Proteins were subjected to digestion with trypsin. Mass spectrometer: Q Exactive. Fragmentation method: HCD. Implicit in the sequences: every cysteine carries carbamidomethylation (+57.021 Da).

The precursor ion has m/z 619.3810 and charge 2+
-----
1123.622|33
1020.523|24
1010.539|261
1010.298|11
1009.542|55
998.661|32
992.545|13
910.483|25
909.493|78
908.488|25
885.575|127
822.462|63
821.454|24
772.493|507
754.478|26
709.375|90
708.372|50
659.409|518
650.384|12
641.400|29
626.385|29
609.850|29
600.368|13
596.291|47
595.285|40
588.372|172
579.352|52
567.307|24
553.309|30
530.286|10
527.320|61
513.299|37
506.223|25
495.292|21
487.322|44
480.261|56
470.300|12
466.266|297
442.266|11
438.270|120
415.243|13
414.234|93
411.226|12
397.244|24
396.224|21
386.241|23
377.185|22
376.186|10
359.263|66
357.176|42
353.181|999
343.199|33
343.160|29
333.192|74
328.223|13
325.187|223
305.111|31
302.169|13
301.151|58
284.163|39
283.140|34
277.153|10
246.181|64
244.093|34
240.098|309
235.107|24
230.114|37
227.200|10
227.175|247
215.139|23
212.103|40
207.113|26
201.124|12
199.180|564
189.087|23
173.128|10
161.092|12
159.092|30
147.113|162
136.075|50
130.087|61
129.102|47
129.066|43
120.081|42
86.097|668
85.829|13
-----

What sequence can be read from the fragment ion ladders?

The precursor sits at m/z 619.3810 with charge 2+, so the neutral mass is 1236.747 Da.

The y ions, taken from the C-terminus, build up from water plus a proton (19.018):
y1 147.113: +128.095 = K
y2 246.181: +99.068 = V
y3 359.263: +113.082 = L/I
y4 487.322: +128.059 = Q
y5 588.372: +101.050 = T
y6 659.409: +71.037 = A
y7 772.493: +113.084 = L/I
y8 885.575: +113.082 = L/I
y9 998.661: +113.086 = L/I
Remaining mass between the last y ion and MH+: 239.09 = an open gap

b ladder, starting at 1.007 for a proton, read from the N-terminus:
b ion 240.098: +239.091 = an open gap
b ion 353.181: +113.083 = L/I
b ion 466.266: +113.085 = L/I
b ion 579.352: +113.086 = L/I
b ion 650.384: +71.032 = A

Reading, N- to C-terminus: [239.091 Da]LLLATQLVK (unresolved stretches are given as masses). Each L may be isoleucine.

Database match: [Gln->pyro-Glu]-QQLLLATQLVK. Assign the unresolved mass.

239.091 = [Gln->pyro-Glu]-QQ (calculated 239.091)
Calculated mass 1236.744 Da; observed 1236.747 Da.

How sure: confident
Interpreted peaks:
Imm-L/I 86.097
y1-H2O 129.102
y1-NH3 130.087
y1 147.113
a2 212.103
int(TQ) 230.114
b2 240.098
y2 246.181
int(ATQ-H2O) 283.140
int(ATQ) 301.151
a3 325.187
int(TQL) 343.199
b3 353.181
y3 359.263
int(LATQ) 414.234
a4 438.270
int(TQLV) 442.266
b4 466.266
y4-NH3 470.300
y4 487.322
b5 579.352
y5 588.372
y6-H2O 641.400
b6 650.384
y6 659.409
y7-H2O 754.478
y7 772.493
y8 885.575
y9 998.661
Probably mixed in: LLTSIIDFWK [z=2] - b2 227.175, b3 328.223, y2 333.192, y3 480.261, y4 595.285, y5 708.372, y6 821.454, y7 908.488, y8 1009.542